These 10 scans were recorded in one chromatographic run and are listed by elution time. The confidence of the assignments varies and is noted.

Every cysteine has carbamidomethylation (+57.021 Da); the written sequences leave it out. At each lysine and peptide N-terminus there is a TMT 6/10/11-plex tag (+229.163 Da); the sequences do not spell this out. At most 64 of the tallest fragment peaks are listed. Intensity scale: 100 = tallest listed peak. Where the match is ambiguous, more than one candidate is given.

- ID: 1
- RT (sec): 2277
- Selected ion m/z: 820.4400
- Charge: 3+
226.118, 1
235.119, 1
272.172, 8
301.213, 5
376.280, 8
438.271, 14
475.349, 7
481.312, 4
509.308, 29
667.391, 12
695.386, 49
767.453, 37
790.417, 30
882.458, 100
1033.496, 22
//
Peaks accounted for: 376.280 = y1 +K, 475.349 = y2 +V, 767.453 = y4 +YE, 790.417 = y8(2+), 882.458 = y10(2+) +PS, 301.213 = b1 +A, 438.271 = b2 +H, 509.308 = b3 +A, 695.386 = b4 +W, 1033.496 = b13-NH3(2+), 481.312 = a3, 667.391 = a4
Ranked matches:
1. AHAWPSPY[+79.9663]KDYEVK as its M+1 isotope (confidence 85%)
Calculated monoisotopic mass: 2457.2702 Da
Intensity explained: 97%
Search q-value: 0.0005

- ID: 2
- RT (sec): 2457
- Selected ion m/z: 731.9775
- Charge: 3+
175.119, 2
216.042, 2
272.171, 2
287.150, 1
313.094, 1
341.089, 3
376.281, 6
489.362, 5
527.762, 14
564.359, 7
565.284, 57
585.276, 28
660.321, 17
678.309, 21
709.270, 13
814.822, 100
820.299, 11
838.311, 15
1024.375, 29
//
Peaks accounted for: 175.119 = y1 +R, 709.270 = y5, 838.311 = y6 +E, 1024.375 = y8 +AD, 814.822 = y13(2+), 565.284 = b3 +YGD, 527.762 = b7(2+), 585.276 = b8(2+) +D, 678.309 = b10(2+) +AD, 820.299 = y6-H2O, 216.042 = imm Y(ph)
Ranked matches:
1. YGDFRADDADEFGY[+79.9663]SR as its M+1 isotope (confidence 90%)
Calculated monoisotopic mass: 2191.9051 Da
Intensity explained: 88%
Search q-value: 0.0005

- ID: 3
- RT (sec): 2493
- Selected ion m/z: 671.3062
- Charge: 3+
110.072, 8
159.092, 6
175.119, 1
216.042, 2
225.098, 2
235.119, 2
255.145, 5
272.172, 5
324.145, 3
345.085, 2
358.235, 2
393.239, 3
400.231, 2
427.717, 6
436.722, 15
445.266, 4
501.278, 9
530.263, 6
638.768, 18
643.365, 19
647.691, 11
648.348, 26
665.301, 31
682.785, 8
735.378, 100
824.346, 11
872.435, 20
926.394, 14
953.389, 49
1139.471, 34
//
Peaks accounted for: 175.119 = y1 +R, 272.172 = y2 +P, 400.231 = y3 +Q, 501.278 = y4 +T, 648.348 = y5 +F, 735.378 = y6 +S, 872.435 = y7 +H, 436.722 = y7(2+), 393.239 = b1 +Y, 824.346 = b4 +TY[+79.9663]S, 953.389 = b5 +E, 1139.471 = b6 +W, 638.768 = b7(2+) +H, 255.145 = y2-NH3, 427.717 = y7-H2O(2+), 665.301 = precursor-NH3(3+), 225.098 = internal-HS, 324.145 = internal-WH, 345.085 = internal-TY[+79.9663], 110.072 = imm H, 159.092 = imm W, 216.042 = imm Y(ph)
Ranked matches:
1. YTY[+79.9663]SEWHSFTQPR as its M+1 isotope (confidence 70%)
2. Y[+79.9663]TYSEWHSFTQPR as its M+1 isotope (confidence 30%)

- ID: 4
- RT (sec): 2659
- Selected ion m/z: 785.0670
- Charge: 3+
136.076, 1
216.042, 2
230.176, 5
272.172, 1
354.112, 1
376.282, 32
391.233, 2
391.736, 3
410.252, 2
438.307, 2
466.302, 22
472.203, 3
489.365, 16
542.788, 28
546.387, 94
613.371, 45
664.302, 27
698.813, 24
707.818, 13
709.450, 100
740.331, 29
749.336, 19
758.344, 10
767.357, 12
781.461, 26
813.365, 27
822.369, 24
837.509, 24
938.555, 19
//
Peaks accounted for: 376.282 = y1 +K, 489.365 = y2 +L, 546.387 = y3 +G, 709.450 = y4 +Y, 837.509 = y5 +Q, 938.555 = y6 +T, 466.302 = b2 +VH, 613.371 = b3 +F, 781.461 = b5 +PA, 391.233 = b5(2+), 542.788 = b8(2+) +STD, 664.302 = b9(2+) +Y[+79.9663], 707.818 = b10(2+) +S, 758.344 = b11(2+) +T, 822.369 = b12(2+) +Q, 698.813 = b10-H2O(2+), 749.336 = b11-H2O(2+), 813.365 = b12-H2O(2+), 438.307 = a2, 136.076 = imm Y, 216.042 = imm Y(ph), 391.736 = b5(2+) isotope
Ranked matches:
1. VHFPASTDY[+79.9663]STQYGLK as its M+1 isotope (confidence 95%)
Calculated monoisotopic mass: 2351.1605 Da
Intensity explained: 91%
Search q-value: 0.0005

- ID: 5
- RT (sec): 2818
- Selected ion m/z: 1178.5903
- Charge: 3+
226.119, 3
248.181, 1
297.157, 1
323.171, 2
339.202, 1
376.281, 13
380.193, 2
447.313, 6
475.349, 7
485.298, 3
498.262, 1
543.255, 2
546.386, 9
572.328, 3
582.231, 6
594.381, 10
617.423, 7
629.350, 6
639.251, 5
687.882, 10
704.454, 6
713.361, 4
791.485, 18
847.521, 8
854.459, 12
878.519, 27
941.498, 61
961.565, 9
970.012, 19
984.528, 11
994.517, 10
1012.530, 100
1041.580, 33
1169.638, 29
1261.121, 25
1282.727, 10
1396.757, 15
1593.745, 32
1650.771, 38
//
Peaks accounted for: 376.281 = y1 +K, 475.349 = y2 +V, 546.386 = y3 +A, 617.423 = y4 +A, 704.454 = y5 +S, 791.485 = y6 +S, 878.519 = y7 +S, 1041.580 = y8 +Y, 1169.638 = y9 +Q, 1282.727 = y10 +I, 1261.121 = y20(2+), 485.298 = b3 +GPT, 572.328 = b4 +S, 629.350 = b5 +G, 854.459 = b7 +PQ, 941.498 = b8 +S, 1012.530 = b9 +A, 1593.745 = b13, 1650.771 = b14 +G, 994.517 = b9-H2O, 226.119 = internal-PQ, 297.157 = internal-APQ, 323.171 = internal-PPQ, 339.202 = internal-PQI, 380.193 = internal-GPPQ, 582.231 = internal-PQIY[+79.9663]
Ranked matches:
1. GPTSGPQSAPQIY[+79.9663]GPPQYN[+0.9840]IQYSSSAAVK as its M+1 isotope (confidence 50%)
2. GPTSGPQSAPQIY[+79.9663]GPPQ[+0.9840]YNIQYSSSAAVK as its M+1 isotope (confidence 25%)
3. GPTSGPQSAPQIY[+79.9663]GPPQYNIQYSSSAAVK as its M+2 isotope (confidence 10%)

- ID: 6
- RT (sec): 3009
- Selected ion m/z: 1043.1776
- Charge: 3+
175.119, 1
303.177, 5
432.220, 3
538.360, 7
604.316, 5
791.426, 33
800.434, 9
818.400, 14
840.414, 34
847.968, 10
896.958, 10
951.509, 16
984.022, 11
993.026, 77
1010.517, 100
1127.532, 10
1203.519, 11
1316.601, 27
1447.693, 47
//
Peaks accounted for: 175.119 = y1 +R, 303.177 = y2 +Q, 432.220 = y3 +E, 818.400 = y7, 840.414 = y12(2+), 896.958 = y13(2+) +L, 604.316 = b4, 1447.693 = b11, 951.509 = b13(2+) +PK, 1127.532 = y10-H3PO4, 791.426 = y12-H3PO4(2+), 847.968 = y13-H3PO4(2+), 1203.519 = b9-H2O, 1316.601 = b10-H2O, 993.026 = b14-H3PO4(2+)
Ranked matches:
1. ASSESSY[+79.9663]LSILPKT[+79.9663]PEGISEEQR as its M+1 isotope (confidence 85%)
Calculated monoisotopic mass: 3125.4977 Da
Intensity explained: 70%

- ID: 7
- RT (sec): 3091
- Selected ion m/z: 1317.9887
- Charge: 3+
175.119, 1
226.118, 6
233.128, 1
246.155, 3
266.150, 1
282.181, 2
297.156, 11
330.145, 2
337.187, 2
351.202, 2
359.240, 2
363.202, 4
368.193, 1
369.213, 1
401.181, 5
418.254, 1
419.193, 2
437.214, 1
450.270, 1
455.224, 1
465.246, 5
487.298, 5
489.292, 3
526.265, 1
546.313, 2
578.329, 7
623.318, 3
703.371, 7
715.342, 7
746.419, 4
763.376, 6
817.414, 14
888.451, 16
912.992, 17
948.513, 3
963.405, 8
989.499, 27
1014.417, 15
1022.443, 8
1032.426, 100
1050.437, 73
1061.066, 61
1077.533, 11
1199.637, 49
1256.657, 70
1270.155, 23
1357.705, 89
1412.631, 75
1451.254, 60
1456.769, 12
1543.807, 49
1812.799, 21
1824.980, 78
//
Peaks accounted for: 175.119 = y1 +R, 246.155 = y2 +A, 359.240 = y3 +I, 487.298 = y4 +Q, 703.371 = y6 +SE, 817.414 = y7 +N, 888.451 = y8 +A, 989.499 = y9 +T, 1199.637 = y11 +PI, 1256.657 = y12 +G, 1357.705 = y13 +T, 1456.769 = y14 +V, 1543.807 = y15 +S, 1824.980 = y18 +PAL, 912.992 = y18(2+), 948.513 = y19(2+) +A, 1061.066 = y21(2+) +PQ, 1270.155 = y25(2+), 1451.254 = y29(2+), 418.254 = b2 +TS, 489.292 = b3 +A, 546.313 = b4 +G, 963.405 = b7 +SY[+79.9663]S, 1050.437 = b8 +S, 1412.631 = b12, 1032.426 = b8-H2O, 1812.799 = b16-H2O, 1022.443 = a8, 226.118 = internal-PQ, 266.150 = internal-PPA, 282.181 = internal-PAL, 297.156 = internal-APQ, 363.202 = internal-PPPA, 368.193 = internal-APQA, 369.213 = internal-PALS, 419.193 = internal-APYS, 465.246 = internal-PQAPA, 526.265 = internal-PPAPY, 578.329 = internal-PQAPAL, 623.318 = internal-PPPAPY
Ranked matches:
1. TSAGSY[+79.9663]SSPPPAPYSAPQAPALSVTGPITANSEQIAR as its M+1 isotope (confidence 90%)
2. TSAGS[+79.9663]YSSPPPAPYSAPQAPALSVTGPITANSEQIAR as its M+1 isotope (confidence 5%)
Calculated monoisotopic mass: 3949.9302 Da
Intensity explained: 94%

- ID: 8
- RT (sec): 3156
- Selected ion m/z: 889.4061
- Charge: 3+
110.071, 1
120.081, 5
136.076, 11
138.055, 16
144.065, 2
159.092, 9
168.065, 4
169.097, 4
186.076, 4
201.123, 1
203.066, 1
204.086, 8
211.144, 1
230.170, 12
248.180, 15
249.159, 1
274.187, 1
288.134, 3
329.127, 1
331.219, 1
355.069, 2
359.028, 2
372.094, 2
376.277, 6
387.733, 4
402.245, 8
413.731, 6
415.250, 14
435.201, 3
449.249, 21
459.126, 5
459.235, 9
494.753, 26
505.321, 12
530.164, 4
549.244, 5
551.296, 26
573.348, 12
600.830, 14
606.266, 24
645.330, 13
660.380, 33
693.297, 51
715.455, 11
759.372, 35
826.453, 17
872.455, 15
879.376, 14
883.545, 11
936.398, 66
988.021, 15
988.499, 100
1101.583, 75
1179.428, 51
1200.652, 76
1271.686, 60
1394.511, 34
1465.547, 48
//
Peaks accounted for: 435.201 = y3 +MER, 549.244 = y4 +N, 606.266 = y5 +G, 693.297 = y6 +S, 879.376 = y7 +W, 936.398 = y8 +G, 1179.428 = y9 +Y[+79.9663], 1394.511 = y11 +SQ, 1465.547 = y12 +A, 573.348 = b3 +LTE, 660.380 = b4 +S, 988.499 = b7 +PCA, 1101.583 = b8 +L, 1200.652 = b9 +V, 1271.686 = b10 +A, 329.127 = internal-PCA, 372.094 = internal-QY[+79.9663], 459.126 = internal-SQY[+79.9663], 530.164 = internal-ASQY[+79.9663], 136.076 = imm Y, 159.092 = imm W, 230.170 = tag ion
Ranked matches:
1. LTESPCALVASQY[+79.9663]GWSGNMER as its M+1 isotope (confidence 99%)
Calculated monoisotopic mass: 2664.1916 Da
Intensity explained: 67%
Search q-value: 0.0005

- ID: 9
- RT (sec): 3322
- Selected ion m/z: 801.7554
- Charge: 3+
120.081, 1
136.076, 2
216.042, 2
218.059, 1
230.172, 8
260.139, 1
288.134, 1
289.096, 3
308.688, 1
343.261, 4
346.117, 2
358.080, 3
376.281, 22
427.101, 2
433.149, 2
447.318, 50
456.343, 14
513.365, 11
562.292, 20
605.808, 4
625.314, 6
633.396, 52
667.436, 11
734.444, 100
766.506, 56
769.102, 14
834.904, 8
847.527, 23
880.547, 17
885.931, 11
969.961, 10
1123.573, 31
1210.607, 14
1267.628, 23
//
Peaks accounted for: 376.281 = y1 +K, 447.318 = y2 +A, 633.396 = y3 +W, 734.444 = y4 +T, 847.527 = y5 +I, 343.261 = b1 +L, 456.343 = b2 +L, 513.365 = b3 +G, 667.436 = b5 +PG, 766.506 = b6 +V, 880.547 = b7 +N, 1123.573 = b8 +Y[+79.9663], 1210.607 = b9 +S, 1267.628 = b10 +G, 308.688 = y3-NH3(2+), 218.059 = internal-GC, 260.139 = internal-TW-CO, 288.134 = internal-TW, 289.096 = internal-CQ, 346.117 = internal-GCQ, 358.080 = internal-NY[+79.9663], 433.149 = internal-SGCQ, 136.076 = imm Y, 216.042 = imm Y(ph), 230.172 = tag ion
Ranked matches:
1. LLGPGVNY[+79.9663]SGCQITWAK as its M+1 isotope (confidence 99%)
Calculated monoisotopic mass: 2401.2271 Da
Intensity explained: 86%
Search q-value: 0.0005

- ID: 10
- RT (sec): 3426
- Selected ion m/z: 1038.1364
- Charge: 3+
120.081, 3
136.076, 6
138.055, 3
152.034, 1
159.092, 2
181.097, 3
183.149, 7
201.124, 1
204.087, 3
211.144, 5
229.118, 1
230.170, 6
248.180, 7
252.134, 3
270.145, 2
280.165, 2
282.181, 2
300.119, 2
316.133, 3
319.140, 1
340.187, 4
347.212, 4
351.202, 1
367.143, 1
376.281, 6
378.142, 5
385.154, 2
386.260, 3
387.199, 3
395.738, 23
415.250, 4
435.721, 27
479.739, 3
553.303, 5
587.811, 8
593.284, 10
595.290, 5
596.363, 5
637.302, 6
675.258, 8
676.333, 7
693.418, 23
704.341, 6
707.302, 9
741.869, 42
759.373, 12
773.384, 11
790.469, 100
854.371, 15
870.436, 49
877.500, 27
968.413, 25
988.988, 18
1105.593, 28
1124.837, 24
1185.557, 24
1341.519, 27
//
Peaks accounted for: 376.281 = y1 +K, 596.363 = y3 +GY, 693.418 = y4 +P, 347.212 = y4(2+), 790.469 = y5 +P, 395.738 = y5(2+), 877.500 = y6 +S, 1105.593 = y8 +PM, 553.303 = y8(2+), 741.869 = y11(2+) +PLS[+79.9663], 707.302 = b3 +Y[+79.9663]AY, 854.371 = b4 +F, 968.413 = b5 +N, 587.811 = y9-H3PO4(2+), 1341.519 = b9-H2O, 183.149 = internal-PL-CO, 211.144 = internal-PL, 252.134 = internal-PPG, 270.145 = internal-PTA, 282.181 = internal-APL, 316.133 = internal-PMS, 319.140 = internal-FNG, 378.142 = internal-PLS[+79.9663], 120.081 = imm F, 136.076 = imm Y, 230.170 = tag ion
Ranked matches:
1. Y[+79.9663]AYFNGCSSPTAPLS[+79.9663]PMSPPGYK as its M+2 isotope (confidence 75%)
2. YAY[+79.9663]FNGCSSPTAPLS[+79.9663]PMSPPGYK as its M+2 isotope (confidence 20%)

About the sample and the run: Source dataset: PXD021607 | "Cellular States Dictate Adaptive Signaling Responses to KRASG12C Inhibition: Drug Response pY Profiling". Species sampled: Homo sapiens. The study asks how KRAS G12C mutant lung cancer cell lines adapt their signaling after short-term treatment with the covalent KRAS G12C inhibitor ARS-1620. Phosphotyrosine peptides from untreated and treated cell lines were enriched, TMT-multiplexed and profiled to compare signaling between epithelial and mesenchymal subtypes. The protease here was trypsin. MS/MS acquired on Q Exactive.